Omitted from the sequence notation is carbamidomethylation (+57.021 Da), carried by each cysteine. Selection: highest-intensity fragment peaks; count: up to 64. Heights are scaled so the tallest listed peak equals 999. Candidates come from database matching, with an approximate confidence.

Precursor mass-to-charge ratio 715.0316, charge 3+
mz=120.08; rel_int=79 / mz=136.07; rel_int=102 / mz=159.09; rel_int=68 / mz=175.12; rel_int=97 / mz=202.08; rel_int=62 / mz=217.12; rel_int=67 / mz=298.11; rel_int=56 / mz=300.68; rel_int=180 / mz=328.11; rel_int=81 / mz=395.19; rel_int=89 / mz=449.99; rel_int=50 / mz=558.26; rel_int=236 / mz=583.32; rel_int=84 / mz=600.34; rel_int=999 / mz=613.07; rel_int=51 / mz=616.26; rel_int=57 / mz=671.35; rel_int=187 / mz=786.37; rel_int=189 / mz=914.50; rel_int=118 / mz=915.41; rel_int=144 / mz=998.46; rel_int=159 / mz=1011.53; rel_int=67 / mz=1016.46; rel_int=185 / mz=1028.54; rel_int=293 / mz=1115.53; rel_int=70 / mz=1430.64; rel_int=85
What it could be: {"H[Oxidation]QLYIDETVNSNIPTNLR": 0.70}
Fragment ions: Imm-Y (136.07) | y1 (175.12) | internal-NS (202.08) | y5(2+) (300.68) | b4 (558.26) | y5-NH3 (583.32) | y5 (600.34) | b5 (671.35) | b6 (786.37) | y8 (914.50) | b7 (915.41) | b8-H2O (998.46) | y9-NH3 (1011.53) | b8 (1016.46) | y9 (1028.54) | b9 (1115.53) | b12 (1430.64)

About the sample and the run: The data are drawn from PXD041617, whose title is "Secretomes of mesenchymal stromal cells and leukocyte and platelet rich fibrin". The analysed material came from Homo sapiens. Conditioned media (48 h supplement-free culture or L-PRF), 3 kDa ultrafiltration, BCA assay, 10 µg protein trypsin digested; 0.5 µg peptides on Ultimate 3000 nano-LC with Orbitrap Exploris 480, label-free quantitation. The sample: material: L-PRF conditioned medium; extract: conditioned medium, 3 kDa ultrafiltration. The peptides result from digestion with trypsin. Note that fragmentation was by HCD.